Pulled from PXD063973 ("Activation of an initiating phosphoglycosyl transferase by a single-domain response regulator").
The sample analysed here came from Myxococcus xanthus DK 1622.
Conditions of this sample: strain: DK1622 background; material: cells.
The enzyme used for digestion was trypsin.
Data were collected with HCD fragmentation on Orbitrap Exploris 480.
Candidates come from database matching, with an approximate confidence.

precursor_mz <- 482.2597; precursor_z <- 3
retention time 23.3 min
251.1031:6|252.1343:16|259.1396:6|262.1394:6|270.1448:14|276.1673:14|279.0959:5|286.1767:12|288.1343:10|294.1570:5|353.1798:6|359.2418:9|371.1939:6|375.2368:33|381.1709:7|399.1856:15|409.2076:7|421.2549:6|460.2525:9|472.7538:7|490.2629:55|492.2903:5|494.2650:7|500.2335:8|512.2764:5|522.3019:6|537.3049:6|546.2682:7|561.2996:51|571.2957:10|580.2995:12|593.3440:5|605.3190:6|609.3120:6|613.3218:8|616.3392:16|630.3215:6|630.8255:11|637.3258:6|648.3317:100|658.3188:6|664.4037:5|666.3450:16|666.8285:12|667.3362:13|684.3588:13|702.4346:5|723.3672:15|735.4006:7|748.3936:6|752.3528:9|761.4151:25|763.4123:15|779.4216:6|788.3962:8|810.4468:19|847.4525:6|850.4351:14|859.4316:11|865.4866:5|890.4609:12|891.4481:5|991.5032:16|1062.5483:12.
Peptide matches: {"AITPATELSADVTR": 0.99}
Modifications: none | Precursor mass error: +0.2 ppm | Explained intensity: 59% | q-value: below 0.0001 | From protein: Efflux transporter, RND family, MFP subunit (MXAN_2968, Q1D846) | Location: 49-62 | Stretches of unproven order: A1-I2, T13-R14
Annotation: {"y6": 648.3317, "y4": 490.2629, "y5": 561.2996, "y3": 375.2368, "y7": 761.4151, "TPA-H2O internal": 252.1343, "y9": 991.5032, "b7-H2O": 666.3450, "PATE internal": 399.1856, "y2": 276.1673, "TPA internal": 270.1448, "b7": 684.3588, "y8": 890.4609, "y10": 1062.5483, "b3": 286.1767, "y11++": 580.2995, "y12++": 630.8255, "y11-H2O++": 571.2957, "y6-H2O": 630.3215, "y2-NH3": 259.1396, "b6-H2O": 537.3049, "TPAT internal": 371.1939, "PATEL internal": 512.2764}
Looks chimeric with: AYDELDTEKALEHFDK (4+), giving y2 262.1394, y3 409.2076, y4 546.2682, y6 788.3962, y7 859.4316